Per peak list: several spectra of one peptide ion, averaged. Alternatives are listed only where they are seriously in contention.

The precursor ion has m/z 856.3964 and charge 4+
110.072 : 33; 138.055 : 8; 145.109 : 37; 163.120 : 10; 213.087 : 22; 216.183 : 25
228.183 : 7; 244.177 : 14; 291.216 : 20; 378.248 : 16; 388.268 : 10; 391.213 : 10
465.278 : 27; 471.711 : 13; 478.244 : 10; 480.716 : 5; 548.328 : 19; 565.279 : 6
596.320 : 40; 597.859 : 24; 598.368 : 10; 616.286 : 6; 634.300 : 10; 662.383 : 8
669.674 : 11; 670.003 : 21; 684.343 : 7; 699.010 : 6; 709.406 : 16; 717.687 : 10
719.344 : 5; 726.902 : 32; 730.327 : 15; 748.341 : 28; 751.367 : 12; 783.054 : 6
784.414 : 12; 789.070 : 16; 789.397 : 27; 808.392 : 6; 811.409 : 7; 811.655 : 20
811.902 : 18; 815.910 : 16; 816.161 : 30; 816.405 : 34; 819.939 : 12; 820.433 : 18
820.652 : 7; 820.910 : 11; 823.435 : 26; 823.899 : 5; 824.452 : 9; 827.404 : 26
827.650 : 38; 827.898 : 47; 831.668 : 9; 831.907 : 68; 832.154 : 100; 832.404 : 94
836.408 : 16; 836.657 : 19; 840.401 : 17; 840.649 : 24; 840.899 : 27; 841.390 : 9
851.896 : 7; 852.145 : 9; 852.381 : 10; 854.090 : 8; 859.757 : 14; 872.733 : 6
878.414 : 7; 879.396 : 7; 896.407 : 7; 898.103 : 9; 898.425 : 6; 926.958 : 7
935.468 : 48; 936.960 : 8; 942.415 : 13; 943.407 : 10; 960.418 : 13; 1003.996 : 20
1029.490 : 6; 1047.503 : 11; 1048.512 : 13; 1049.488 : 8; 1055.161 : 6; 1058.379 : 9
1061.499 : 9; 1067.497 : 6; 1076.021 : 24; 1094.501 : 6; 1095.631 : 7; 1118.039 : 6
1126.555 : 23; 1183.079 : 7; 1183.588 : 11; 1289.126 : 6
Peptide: [iTRAQ4plex]-VM[Oxidation]SSS[Phospho]NPDLTGSHC[Carbamidomethyl]AADEEVK[iTRAQ4plex]NIMSSK[iTRAQ4plex]
Certainty: probable
Not ruled out: [iTRAQ4plex]-VM[Oxidation]SS[Phospho]SNPDLTGSHC[Carbamidomethyl]AADEEVK[iTRAQ4plex]NIMSSK[iTRAQ4plex] (outside chance)
Same sequence; the site is what is uncertain.
Mods: an iTRAQ 4-plex tag on the N-terminus, oxidation on M2, phosphorylation on S5, carbamidomethylation on C14, an iTRAQ 4-plex tag on K21 and an iTRAQ 4-plex tag on K27
Formula: C128[13C]9H229N37[15N]3O53PS3
Explained intensity: 70%
Bond coverage: 24 of 26
Protein match: Dedicator of cytokinesis protein 8 (Dock8, Q8C147)
Protein's organism: Mus musculus
Residues whose order the peaks leave open: S5-N6, C14-A15
Labelled peaks (best match): 110.072 immonium H | 145.109 tag ion | 213.087 internal PD | 216.183 a_1 | 244.177 b_1 | 291.216 y_1 | 378.248 y_2 | 391.213 b_2 | 465.278 y_3 | 478.244 b_3 | 548.328 y_7^2 | 565.279 b_4 | 596.320 y_4 | 597.859 y_8^2 | 598.368 y_8^2+i | 634.300 b_5-98 | 662.383 y_9^2 | 669.674 y_15^3 | 670.003 y_15^3+i | 709.406 y_5 | 717.687 y_17^3 | 726.902 y_10^2 | 748.341 b_6-98 | 751.367 y_18^3 | 784.414 y_11^2 | 789.070 y_19^3 | 789.397 y_19^3+i | 811.409 y_12-17^2 | 819.939 y_12^2 | 820.433 y_12^2+i | 823.435 y_6 | 824.452 y_6+i | 827.404 y_20^3 | 831.907 prec-98^4 | 832.154 prec-98^4+i | 832.404 prec-98^4+2i | 840.401 prec-64^4 | 840.649 prec-64^4+i | 840.899 prec-64^4+2i | 851.896 prec-18^4 | 852.145 prec-17^4 | 852.381 prec-17^4+i | 859.757 y_21^3 | 879.396 b_16-98^2 | 926.958 y_14-17^2 | 935.468 y_14^2 | 960.418 b_8-98 | 1003.996 y_15^2 | 1047.503 y_16^2 | 1067.497 y_17-17^2 | 1076.021 y_17^2 | 1095.631 y_7 | 1118.039 y_18-17^2 | 1126.555 y_18^2 | 1183.079 y_19^2 | 1183.588 y_19^2+i | 1289.126 y_21^2

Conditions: The sample was obtained from Mus musculus. Ion dissociation was performed by HCD.